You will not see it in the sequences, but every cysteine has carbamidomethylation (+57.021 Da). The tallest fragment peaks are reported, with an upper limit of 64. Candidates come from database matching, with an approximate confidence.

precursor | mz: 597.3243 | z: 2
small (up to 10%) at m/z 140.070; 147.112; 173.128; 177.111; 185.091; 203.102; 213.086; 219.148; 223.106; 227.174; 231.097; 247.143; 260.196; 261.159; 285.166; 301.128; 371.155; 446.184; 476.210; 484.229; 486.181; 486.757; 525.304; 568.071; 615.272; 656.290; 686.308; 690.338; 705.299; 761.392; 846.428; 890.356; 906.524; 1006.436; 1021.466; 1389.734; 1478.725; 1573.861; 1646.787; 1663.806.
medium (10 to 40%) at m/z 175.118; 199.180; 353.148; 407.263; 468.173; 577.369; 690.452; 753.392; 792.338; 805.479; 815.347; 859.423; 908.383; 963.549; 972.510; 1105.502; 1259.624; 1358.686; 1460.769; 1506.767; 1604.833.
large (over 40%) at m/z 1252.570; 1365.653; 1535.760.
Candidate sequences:
1. ETGTDLGIFIK 99%
Calculated monoisotopic mass: 1192.6340 Da
Cleavages seen: 8 of 10
Protein: Partitioning defective 3 homolog B (PARD3B, Q8TEW8)
Residues: 520-530
Protein's organism: Homo sapiens
Measured neutral mass: 1192.634 Da
Order taken from the database: E1-T2, G7-I8
Assignments:
y1 147.112
a2 203.102
b2-18 213.086
b2 231.097
y2 260.196
b4-18 371.155
y3 407.263
b5-18 486.181
y5 577.369
b7-18 656.290
y6 690.452
y7 805.479
y8 906.524
y9 963.549

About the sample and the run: The origin of the sample is Homo sapiens. Recorded for this sample: material: kidney glomeruli (laser-microdissected, FFPE biopsy); clinical group: control (time zero kidney transplant). Proteins were digested with trypsin. Source instrument: Q Exactive.